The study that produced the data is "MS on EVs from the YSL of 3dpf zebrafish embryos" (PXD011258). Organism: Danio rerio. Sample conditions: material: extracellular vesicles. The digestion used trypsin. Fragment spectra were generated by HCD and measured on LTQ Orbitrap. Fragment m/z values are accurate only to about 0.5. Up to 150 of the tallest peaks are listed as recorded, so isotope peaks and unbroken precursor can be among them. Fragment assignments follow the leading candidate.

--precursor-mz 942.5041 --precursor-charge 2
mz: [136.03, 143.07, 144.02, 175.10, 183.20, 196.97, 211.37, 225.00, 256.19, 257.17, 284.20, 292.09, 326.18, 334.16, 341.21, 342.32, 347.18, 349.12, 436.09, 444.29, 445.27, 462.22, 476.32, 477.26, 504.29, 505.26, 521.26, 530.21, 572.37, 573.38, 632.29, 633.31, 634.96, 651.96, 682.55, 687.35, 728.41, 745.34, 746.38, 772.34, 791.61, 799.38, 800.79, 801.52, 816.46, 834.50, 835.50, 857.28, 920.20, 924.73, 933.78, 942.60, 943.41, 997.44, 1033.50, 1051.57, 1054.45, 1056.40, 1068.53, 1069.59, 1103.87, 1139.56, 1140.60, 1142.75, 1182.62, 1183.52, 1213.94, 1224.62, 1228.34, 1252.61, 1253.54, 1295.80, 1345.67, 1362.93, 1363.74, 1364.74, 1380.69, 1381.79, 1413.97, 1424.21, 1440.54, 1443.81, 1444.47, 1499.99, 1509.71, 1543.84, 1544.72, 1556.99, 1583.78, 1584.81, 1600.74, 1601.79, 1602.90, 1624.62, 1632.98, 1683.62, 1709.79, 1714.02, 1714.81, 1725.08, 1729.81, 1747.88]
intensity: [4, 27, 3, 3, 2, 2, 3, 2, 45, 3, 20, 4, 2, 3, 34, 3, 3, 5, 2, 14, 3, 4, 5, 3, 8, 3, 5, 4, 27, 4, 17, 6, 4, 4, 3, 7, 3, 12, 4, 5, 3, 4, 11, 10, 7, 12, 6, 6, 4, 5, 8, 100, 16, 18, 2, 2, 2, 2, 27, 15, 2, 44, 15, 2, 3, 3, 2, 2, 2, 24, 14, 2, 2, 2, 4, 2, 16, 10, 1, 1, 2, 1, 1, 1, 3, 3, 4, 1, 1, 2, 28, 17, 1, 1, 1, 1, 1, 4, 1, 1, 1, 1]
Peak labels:
256.19	a2
1139.56	y10
341.21	b3
1600.74	y14
1068.53	y9
572.37	y5
143.07	a1
1252.61	y11
284.20	b2
997.44	y8
1601.79	y14 isotope
632.29	b5
1380.69	y12
1140.60	y10 isotope
1069.59	y9 isotope
1253.54	y11 isotope
444.29	y4
745.34	b6
834.50	y7
800.79	y14++
1381.79	y12 isotope
933.78	p-H2O++
504.29	b4
816.46	b7
687.35	y6
835.50	y7 isotope
633.31	b5 isotope
857.28	y15++
772.34	y13++
476.32	a4
1363.74	y12-NH3
136.03	imm Y
746.38	b6 isotope
573.38	y5 isotope
799.38	b7-NH3
1714.02	y15
347.18	y3
728.41	b6-NH3
1543.84	y13
445.27	y4 isotope
505.26	b4 isotope
175.10	y1
1509.71	a13
1051.57	y9-NH3
1033.50	b9-NH3
1364.74	y12-NH3 isotope
1584.81	y14-NH3 isotope
1583.78	y14-NH3
1709.79	b15
Suggested sequence: [+57.0215]-LLGYQLAAYFDKPTAR
Match confidence: 0.80
Next best: none of these (prob. 0.20)
Observed mass: 1882.994 Da